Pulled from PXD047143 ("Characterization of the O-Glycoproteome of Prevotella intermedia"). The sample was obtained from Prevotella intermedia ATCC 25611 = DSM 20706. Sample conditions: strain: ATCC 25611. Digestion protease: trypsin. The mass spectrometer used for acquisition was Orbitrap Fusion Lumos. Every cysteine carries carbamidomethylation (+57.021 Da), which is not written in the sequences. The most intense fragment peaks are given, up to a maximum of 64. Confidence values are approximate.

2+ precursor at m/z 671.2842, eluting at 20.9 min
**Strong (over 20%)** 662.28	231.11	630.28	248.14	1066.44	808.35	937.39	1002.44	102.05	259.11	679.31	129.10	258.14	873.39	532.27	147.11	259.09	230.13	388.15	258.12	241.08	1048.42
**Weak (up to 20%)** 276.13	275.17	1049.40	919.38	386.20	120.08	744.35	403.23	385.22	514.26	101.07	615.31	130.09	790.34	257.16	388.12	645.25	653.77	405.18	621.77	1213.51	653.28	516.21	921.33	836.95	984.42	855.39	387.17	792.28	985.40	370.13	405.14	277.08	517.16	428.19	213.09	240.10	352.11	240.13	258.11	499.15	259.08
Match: QFEEEM[+15.9949]EQQK
Certainty: 0.99
Modifications: oxidation on M6 | Share of listed intensity explained: 75% | Bonds covered: 9 of 9 | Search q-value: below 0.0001 | Source protein: Alanine--tRNA ligase (alaS, A0AAD1BIR5) | Observed mass: 1340.554 Da
Assignments: 101.07 a1, 102.05 imm(E), 120.08 imm(F), 129.10 y1-H2O, 130.09 y1-NH3, 147.11 y1, 240.10 EQ-H2O internal, 241.08 EE-H2O internal, 248.14 a2, 257.16 y2-H2O, 258.11 EQ internal, 258.12 b2-H2O, 258.14 y2-NH3, 259.08 EM[+15.9949]-H2O internal, 259.09 EE internal, 259.11 b2-NH3, 275.17 y2, 276.13 b2, 277.08 EM[+15.9949] internal, 385.22 y3-H2O, 386.20 y3-NH3, 387.17 b3-H2O, 388.15 b3-NH3, 403.23 y3, 405.14 M[+15.9949]EQ internal, 405.18 b3, 514.26 y4-H2O, 516.21 b4-H2O, 532.27 y4, 615.31 y5-CH4SO, 645.25 b5-H2O, 662.28 prec-H2O++, 679.31 y5, 744.35 y6-CH4SO, 790.34 y6-H2O, 792.28 b6-H2O, 808.35 y6, 873.39 y7-CH4SO, 919.38 y7-H2O, 921.33 b7-H2O, 937.39 y7, 1002.44 y8-CH4SO, 1048.42 y8-H2O, 1066.44 y8, 1213.51 y9